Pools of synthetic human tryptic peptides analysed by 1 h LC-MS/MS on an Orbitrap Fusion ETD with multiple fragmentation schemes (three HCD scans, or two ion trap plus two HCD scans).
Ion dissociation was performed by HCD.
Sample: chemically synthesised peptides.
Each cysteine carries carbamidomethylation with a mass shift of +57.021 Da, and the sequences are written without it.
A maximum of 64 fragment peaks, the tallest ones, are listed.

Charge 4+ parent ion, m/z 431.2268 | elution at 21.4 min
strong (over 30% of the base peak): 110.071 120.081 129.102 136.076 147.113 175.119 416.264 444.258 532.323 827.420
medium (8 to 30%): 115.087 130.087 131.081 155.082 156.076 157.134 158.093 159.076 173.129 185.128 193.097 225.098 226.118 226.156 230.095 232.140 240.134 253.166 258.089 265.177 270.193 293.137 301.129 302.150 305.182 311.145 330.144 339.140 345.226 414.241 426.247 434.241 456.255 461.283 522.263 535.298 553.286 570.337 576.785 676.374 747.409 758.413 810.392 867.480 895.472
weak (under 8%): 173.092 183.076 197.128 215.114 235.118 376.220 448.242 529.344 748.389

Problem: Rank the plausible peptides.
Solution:
- LRSSLGGSHPCPQLGR | firm

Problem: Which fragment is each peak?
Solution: 110.07 Imm-H | 158.09 y1-NH3+ | 175.12 y1+ | 215.11 y2-NH3+ | 232.14 y2+ | 253.17 b2-NH3+ | 270.19 b2+ | 339.14 internal-GGSH | 345.23 y3+ | 416.26 a4+ | 426.25 b4-H2O+ | 444.26 b4+ | 448.24 b9++ | 456.26 y4-NH3+ | 570.34 y5+ | 576.79 b11++ | 758.41 b8+ | 810.39 y7-NH3+ | 827.42 y7+ | 867.48 a9+ | 895.47 b9+

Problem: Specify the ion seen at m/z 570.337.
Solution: m/z 570.337 is assigned as y5+, that is, the last 5 residues (PQLGR), charge 1+.

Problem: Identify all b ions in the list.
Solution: b2, b4, b8, b9 and b11.